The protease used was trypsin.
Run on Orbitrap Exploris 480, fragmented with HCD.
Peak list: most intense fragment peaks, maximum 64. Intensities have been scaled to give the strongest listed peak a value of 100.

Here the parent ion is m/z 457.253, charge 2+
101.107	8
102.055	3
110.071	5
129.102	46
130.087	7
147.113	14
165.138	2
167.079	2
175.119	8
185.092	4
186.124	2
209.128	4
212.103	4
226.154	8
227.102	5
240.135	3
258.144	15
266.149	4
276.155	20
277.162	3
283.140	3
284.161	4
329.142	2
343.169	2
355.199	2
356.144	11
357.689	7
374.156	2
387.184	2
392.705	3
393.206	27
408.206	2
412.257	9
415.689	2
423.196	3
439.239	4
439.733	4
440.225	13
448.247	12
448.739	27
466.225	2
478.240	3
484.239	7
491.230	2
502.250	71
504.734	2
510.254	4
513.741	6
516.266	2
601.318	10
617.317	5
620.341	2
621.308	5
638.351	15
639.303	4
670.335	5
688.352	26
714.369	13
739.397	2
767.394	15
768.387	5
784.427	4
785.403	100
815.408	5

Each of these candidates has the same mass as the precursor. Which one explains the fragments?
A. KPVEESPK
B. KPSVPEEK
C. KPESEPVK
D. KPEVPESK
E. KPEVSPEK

B
Matching b and y ions: 7 for A, 11 for B, 7 for C, 7 for D and 9 for E.

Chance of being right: 0.99
Fragment ions: 147.113 y1 +K | 276.155 y2 +E | 502.250 y4 +PE | 601.318 y5 +V | 688.352 y6 +S | 785.403 y7 +P | 393.206 y7++ | 226.154 b2 +KP | 412.257 b4 +SV | 638.351 b6 +PE | 767.394 b7 +E | 129.102 y1-H2O | 130.087 y1-NH3 | 258.144 y2-H2O | 387.184 y3-H2O | 484.239 y4-H2O | 670.335 y6-H2O | 209.128 b2-NH3 | 620.341 b6-H2O | 101.107 a1 | 739.397 a7 | 448.247 parent-H2O++ | 448.739 parent-NH3++ | 185.092 int. PS | 227.102 int. PE | 266.149 int. PSV-H2O | 284.161 int. PSV | 356.144 int. PEE | 510.254 int. PSVPE | 639.303 int. PSVPEE | 102.055 imm. E